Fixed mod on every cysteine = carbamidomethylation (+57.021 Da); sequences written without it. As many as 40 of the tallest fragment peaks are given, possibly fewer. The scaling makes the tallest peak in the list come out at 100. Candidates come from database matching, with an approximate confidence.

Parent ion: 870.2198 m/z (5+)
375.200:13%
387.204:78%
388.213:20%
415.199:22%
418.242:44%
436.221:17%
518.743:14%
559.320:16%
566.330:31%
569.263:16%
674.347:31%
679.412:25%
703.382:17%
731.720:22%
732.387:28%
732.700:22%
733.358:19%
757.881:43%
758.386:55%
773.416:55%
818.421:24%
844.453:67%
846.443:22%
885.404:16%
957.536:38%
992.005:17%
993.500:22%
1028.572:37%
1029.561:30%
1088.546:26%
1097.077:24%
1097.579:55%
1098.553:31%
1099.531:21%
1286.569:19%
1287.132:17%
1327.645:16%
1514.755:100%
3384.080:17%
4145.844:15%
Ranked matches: {"THNFHWNVTGPM[Oxidation]FNTLHLMFETQYNELALAVDAIAER": "low, 50%", "THNFHWNVTGPMFNTLHLM[Oxidation]FETQYNELALAVDAIAER": "low, 40%"}
The doubt is over which residue is modified.
Source protein: DNA protection during starvation or oxydative stress transcription regulator protein Metalloregulation DNA-binding stress protein (dpsA, Q1LJ63)
Taxon: Cupriavidus metallidurans
Neutral mass: 4346.063 Da
Peak labels for the first candidate: {"375.200": "y3", "559.320": "y5", "674.347": "y6", "773.416": "y7", "844.453": "y8", "957.536": "y9", "1028.572": "y10", "518.743": "b8++", "569.263": "b9++"}

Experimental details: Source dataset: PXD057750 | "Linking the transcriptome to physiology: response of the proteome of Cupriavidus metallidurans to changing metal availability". organism=Cupriavidus metallidurans CH34. Proteins were digested with trypsin. MS instrument: Orbitrap Exploris 480 | fragmentation: HCD.